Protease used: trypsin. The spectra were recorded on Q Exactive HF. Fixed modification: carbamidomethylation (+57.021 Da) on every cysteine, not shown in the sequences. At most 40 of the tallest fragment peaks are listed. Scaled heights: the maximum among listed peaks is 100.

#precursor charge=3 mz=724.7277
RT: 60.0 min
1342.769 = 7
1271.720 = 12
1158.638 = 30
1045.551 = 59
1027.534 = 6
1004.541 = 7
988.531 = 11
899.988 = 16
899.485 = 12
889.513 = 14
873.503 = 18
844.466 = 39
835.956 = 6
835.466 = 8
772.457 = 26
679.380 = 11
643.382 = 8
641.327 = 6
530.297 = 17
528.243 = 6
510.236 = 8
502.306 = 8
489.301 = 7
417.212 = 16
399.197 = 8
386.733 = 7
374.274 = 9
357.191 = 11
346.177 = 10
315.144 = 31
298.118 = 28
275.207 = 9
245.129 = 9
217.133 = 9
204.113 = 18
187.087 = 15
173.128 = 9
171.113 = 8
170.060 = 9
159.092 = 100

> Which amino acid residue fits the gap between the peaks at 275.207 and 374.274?
Peak-to-peak difference 99.067; matches valine (V), residue mass 99.068.

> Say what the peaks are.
[(275.207, "y2"), (374.274, "y3"), (489.301, "y4"), (772.457, "y7"), (386.733, "y7²⁺"), (873.503, "y8"), (988.531, "y9"), (1045.551, "y10"), (1158.638, "y11"), (1271.720, "y12"), (1342.769, "y13"), (844.466, "y16²⁺"), (171.113, "b2"), (357.191, "b3"), (1027.534, "y10-H2O"), (835.466, "y16-H2O²⁺"), (835.956, "y16-NH3²⁺"), (899.485, "y17-H2O²⁺"), (899.988, "y17-NH3²⁺"), (217.133, "internal PF-CO"), (245.129, "internal PF"), (315.144, "internal WQ"), (346.177, "internal PFT"), (417.212, "internal PFTA"), (530.297, "internal PFTAL"), (643.382, "internal PFTALL"), (159.092, "imm W")]

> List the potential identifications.
GLWQPFTALLGDTPSVDVKK
Certainty: secure, 99%